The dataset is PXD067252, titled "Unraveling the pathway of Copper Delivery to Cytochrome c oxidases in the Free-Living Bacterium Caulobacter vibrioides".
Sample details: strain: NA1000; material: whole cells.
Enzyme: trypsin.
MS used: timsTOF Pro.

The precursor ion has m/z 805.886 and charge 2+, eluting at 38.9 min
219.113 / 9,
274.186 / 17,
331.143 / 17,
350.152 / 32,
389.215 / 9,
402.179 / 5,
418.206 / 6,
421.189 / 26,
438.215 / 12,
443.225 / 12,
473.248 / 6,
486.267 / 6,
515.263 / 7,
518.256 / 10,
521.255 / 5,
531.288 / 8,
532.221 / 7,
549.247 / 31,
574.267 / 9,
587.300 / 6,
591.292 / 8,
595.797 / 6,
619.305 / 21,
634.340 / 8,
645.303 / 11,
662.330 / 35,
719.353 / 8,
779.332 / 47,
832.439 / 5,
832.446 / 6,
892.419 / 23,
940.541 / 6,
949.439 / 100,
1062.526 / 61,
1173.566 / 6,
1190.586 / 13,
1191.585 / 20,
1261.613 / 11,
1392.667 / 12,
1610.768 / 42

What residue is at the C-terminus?
Arginine, R.

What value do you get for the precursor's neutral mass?
Mass (neutral) 1609.757 Da, computed as (m/z − 1.00728) × 2.

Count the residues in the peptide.
14 amino acid residues.

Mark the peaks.
219.113 b2 | 274.186 y2 | 331.143 internal-MAQ | 350.152 b3 | 389.215 y3 | 402.179 internal-AMAQ | 421.189 b4 | 518.256 y4 | 521.255 a5 | 532.221 b5-17 | 549.247 b5 | 595.797 y10(2+) | 619.305 y5 | 634.340 a6 | 645.303 b6-17 | 662.330 b6 | 719.353 b7 | 779.332 y6 | 832.439 b8 | 892.419 y7 | 949.439 y8 | 1062.526 y9 | 1173.566 y10-17 | 1190.586 y10 | 1261.613 y11 | 1392.667 y12 | 1610.768 p

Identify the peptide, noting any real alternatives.
FAMAQLGLC(+57.02)TEDVR, 99%

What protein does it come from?
4-hydroxy-tetrahydrodipicolinate synthase (dapA, Q9A900), residues 257 to 270.

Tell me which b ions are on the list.
b2, b3, b4, b5, b6, b7 and b8.